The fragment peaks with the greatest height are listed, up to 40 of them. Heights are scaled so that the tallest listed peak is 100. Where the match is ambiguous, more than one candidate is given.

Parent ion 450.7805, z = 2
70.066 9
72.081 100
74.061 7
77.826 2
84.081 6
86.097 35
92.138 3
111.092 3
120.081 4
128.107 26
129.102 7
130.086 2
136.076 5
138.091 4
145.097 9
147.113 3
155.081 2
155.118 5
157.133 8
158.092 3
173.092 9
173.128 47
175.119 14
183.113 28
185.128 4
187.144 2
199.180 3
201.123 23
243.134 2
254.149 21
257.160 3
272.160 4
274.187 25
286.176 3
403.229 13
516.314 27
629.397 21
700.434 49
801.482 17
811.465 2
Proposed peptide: VTALIEVR 99%
Elemental formula: C40H73N11O12; Calculated mass: 899.5440 Da; Error: +2.7 ppm; Share of listed intensity explained: 84%; Cleavages seen: 7 of 7; Measured neutral mass: 899.546 Da; Order not shown by the fragments: none
Fragment matches: 72.081: imm(V) | 74.061: imm(T) | 86.097: imm(L/I) | 145.097: int. TA-CO | 155.081: int. TA-H2O | 157.133: int. AL-CO | 158.092: y1-NH3 | 173.092: int. TA | 173.128: a2 | 175.119: y1 | 183.113: b2-H2O | 185.128: int. AL | 201.123: b2 | 243.134: int. IE | 254.149: b3-H2O | 257.160: y2-NH3 | 272.160: b3 | 274.187: y2 | 286.176: int. TAL | 403.229: y3 | 516.314: y4 | 629.397: y5 | 700.434: y6 | 801.482: y7

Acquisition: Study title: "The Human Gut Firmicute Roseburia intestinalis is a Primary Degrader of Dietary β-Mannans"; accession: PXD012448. This sample is of Roseburia intestinalis L1-82 origin. Sample conditions: strain: L1-82; genome: PRJNA30005; medium: YCFA with 0.5% glucose; time: mid-exponential phase. Proteolysis: trypsin. Mass spectrometer: Q Exactive. Fragmentation method: HCD.